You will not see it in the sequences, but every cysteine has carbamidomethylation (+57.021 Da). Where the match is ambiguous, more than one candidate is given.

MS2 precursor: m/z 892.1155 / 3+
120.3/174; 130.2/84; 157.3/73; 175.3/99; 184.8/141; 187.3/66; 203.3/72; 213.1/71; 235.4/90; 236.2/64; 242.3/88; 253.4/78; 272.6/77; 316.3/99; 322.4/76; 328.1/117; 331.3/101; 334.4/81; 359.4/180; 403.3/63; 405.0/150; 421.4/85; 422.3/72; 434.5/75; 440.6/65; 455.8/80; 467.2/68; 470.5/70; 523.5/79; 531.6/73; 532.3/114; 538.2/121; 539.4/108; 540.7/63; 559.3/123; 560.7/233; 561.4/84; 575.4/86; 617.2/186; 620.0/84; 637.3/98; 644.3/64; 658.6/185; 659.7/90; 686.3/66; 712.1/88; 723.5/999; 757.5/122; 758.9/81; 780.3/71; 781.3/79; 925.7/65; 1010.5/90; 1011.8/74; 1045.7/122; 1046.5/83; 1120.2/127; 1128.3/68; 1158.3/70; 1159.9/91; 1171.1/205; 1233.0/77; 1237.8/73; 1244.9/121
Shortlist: unidentified

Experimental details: Sample source (organism): Mus musculus. Digest: trypsin. Instrument: Orbitrap Fusion Lumos (fragmentation by HCD). Fragments were measured at unit resolution, so match them within 0.5 m/z.